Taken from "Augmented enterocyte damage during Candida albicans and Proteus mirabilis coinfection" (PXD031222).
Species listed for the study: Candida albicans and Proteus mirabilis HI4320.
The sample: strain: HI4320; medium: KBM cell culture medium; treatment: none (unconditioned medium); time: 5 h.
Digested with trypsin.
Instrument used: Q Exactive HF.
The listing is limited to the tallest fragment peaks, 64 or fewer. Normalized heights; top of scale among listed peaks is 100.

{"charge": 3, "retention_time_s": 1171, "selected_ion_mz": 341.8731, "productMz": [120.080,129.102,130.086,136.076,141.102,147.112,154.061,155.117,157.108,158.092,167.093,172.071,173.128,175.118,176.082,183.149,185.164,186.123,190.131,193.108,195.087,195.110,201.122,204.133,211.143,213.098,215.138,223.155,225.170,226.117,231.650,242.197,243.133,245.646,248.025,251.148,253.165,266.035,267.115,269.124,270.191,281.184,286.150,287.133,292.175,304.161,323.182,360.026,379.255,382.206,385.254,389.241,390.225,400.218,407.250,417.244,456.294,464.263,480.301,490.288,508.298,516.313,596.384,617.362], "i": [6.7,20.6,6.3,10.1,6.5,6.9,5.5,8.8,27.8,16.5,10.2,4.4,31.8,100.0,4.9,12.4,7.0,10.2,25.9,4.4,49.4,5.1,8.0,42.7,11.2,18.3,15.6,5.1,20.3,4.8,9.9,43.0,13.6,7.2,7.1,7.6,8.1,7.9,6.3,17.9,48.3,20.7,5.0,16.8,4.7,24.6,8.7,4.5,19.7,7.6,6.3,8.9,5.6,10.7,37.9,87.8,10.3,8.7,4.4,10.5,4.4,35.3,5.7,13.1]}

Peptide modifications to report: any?
No, none.

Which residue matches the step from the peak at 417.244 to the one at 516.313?
The residue mass of valine (V) is 99.068, which matches the gap of 99.069.

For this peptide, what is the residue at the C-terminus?
R (arginine).

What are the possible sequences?
RLHTVLER (99%)

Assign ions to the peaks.
157.108: y1-H2O
158.092: y1-NH3
173.128: internal-TV-CO
175.118: y1
201.122: internal-TV
215.138: internal-LE-CO
223.155: internal-LH-CO
242.197: a2
243.133: internal-LE
245.646: b4-H2O++
251.148: internal-LH
253.165: b2-NH3
270.191: b2
286.150: y2-H2O
287.133: y2-NH3
304.161: y2
379.255: a3
389.241: b3-H2O
390.225: b3-NH3
400.218: y3-NH3
407.250: b3
417.244: y3
480.301: a4
490.288: b4-H2O
508.298: b4
516.313: y4
617.362: y5

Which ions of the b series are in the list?
b2, b3 and b4.

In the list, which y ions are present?
y1, y2, y3, y4 and y5.

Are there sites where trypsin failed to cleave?
1 in total, after R1.

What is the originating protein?
ATP-dependent protease ATPase subunit HslU (hslU, B4F171, Proteus mirabilis), residues 397 to 404.